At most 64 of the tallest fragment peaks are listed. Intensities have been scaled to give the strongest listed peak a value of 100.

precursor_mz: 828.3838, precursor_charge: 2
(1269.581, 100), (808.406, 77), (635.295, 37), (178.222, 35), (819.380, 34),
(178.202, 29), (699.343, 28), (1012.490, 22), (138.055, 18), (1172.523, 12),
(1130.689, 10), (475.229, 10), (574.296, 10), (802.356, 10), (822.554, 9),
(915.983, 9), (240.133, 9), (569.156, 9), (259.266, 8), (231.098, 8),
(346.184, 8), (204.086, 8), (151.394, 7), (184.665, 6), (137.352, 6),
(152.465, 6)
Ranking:
  EEKPC[Carbamidomethyl]GFPHVENGR | 99%
PTMs: carbamidomethylation on C5; Chemical formula: C70H106N22O23S; Error: +0.5 ppm; Explained intensity: 66%; Cleavages seen: 8 of 13; Protein match: Coagulation factor XIII B chain (F13B, F6XAB8); Protein positions: 21-34
Assigned peaks:
346.184: y3
475.229: y4
574.296: y5
808.406: y7
1012.490: y9
1172.523: y10
1269.581: y11
635.295: y11^2
699.343: y12^2
231.098: a2
819.380: parent-18^2

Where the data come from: Material from Macaca mulatta was analysed. Conditions of this sample: material: depleted plasma; health: cortical injury of primary motor cortex; time: 14 days after injury (before second infusion). The proteins had been digested by trypsin. Fragmentation was carried out by HCD, with Orbitrap Fusion Lumos as the instrument.